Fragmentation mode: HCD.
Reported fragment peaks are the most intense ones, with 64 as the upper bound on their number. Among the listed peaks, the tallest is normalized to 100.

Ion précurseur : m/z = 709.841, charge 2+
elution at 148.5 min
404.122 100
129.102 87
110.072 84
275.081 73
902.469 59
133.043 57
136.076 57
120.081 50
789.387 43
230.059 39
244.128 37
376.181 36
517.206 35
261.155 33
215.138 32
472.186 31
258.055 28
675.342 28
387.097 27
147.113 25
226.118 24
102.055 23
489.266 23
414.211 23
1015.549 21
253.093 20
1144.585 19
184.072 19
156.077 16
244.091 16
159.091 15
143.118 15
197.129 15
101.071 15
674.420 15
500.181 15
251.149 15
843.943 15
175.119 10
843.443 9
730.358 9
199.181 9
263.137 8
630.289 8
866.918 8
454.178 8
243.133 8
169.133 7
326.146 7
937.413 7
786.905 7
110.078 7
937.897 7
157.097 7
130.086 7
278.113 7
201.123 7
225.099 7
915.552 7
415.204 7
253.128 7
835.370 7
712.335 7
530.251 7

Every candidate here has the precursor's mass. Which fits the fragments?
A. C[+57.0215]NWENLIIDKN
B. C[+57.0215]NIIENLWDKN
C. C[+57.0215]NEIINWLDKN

Best fit: C
Matching the b and y ions to the spectrum gives 5 for A, 7 for B and 12 for C.

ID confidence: almost certain
Labelled peaks: immonium E (102.055), a(1) (133.043), immonium W (159.091), internal EI-CO (215.138), internal EI (243.133), internal NE (244.091), y(2)-NH3 (244.128), b(2)-NH3 (258.055), y(2) (261.155), b(2) (275.081), y(3) (376.181), b(3)-NH3 (387.097), b(3) (404.122), internal INW (414.211), y(4) (489.266), b(4)-NH3 (500.181), b(4) (517.206), b(5) (630.289), y(5) (675.342), y(6) (789.387), y(7) (902.469), y(8) (1015.549), y(9) (1144.585)